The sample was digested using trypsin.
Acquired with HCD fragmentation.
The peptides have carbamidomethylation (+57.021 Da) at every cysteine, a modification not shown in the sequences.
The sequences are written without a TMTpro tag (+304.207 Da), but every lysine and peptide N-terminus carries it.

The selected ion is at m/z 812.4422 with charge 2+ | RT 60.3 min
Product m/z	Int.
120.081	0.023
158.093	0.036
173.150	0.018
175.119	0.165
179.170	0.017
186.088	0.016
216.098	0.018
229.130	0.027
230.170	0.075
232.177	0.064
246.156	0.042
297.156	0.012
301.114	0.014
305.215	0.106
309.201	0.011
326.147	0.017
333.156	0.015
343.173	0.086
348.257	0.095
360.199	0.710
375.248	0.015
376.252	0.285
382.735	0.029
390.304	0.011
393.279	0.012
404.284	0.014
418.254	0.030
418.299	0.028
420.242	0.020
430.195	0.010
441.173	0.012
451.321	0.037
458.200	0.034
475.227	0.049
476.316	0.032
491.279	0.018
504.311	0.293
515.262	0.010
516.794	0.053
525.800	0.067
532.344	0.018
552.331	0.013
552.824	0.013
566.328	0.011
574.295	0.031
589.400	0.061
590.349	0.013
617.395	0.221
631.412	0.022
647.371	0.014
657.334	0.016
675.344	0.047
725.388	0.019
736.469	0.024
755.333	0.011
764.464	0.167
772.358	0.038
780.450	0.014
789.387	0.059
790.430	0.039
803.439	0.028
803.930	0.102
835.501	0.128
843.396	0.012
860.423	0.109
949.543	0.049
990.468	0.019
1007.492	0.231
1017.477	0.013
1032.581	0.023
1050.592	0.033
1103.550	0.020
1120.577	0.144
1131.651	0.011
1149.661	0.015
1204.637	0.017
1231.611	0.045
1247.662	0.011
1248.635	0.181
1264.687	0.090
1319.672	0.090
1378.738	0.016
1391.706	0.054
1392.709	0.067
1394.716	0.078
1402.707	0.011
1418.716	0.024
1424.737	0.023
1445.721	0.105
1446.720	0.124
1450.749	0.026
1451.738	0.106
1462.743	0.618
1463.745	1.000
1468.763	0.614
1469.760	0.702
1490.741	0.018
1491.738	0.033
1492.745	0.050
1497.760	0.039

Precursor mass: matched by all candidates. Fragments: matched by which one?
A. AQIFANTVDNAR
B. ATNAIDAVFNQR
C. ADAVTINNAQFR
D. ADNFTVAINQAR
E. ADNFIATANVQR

A

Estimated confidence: 99%
Marked peaks: [(120.08, "imm. F"), (158.09, "y(1)-NH3+"), (175.12, "y(1)+"), (186.09, "internal-AN"), (216.10, "internal-NT"), (229.13, "y(2)-NH3+"), (246.16, "y(2)+"), (301.11, "internal-DNA"), (305.22, "cleaved tag"), (333.16, "internal-FAN"), (343.17, "y(3)-NH3+"), (348.26, "a(1)+"), (360.20, "y(3)+"), (376.25, "b(1)+"), (430.20, "internal-NTVD"), (458.20, "y(4)-NH3+"), (475.23, "y(4)+"), (476.32, "a(2)+"), (504.31, "b(2)+"), (574.30, "y(5)+"), (589.40, "a(3)+"), (617.40, "b(3)+"), (657.33, "y(6)-H2O+"), (675.34, "y(6)+"), (736.47, "a(4)+"), (764.46, "b(4)+"), (772.36, "y(7)-NH3+"), (789.39, "y(7)+"), (803.44, "precursor-H2O++"), (803.93, "precursor-NH3++"), (835.50, "b(5)+"), (843.40, "y(8)-NH3+"), (860.42, "y(8)+"), (949.54, "b(6)+"), (990.47, "y(9)-NH3+"), (1007.49, "y(9)+"), (1032.58, "b(7)-H2O+"), (1050.59, "b(7)+"), (1103.55, "y(10)-NH3+"), (1120.58, "y(10)+"), (1131.65, "b(8)-H2O+"), (1149.66, "b(8)+"), (1231.61, "y(11)-NH3+"), (1247.66, "b(9)-NH3+"), (1248.64, "y(11)+"), (1264.69, "b(9)+"), (1378.74, "b(10)+")]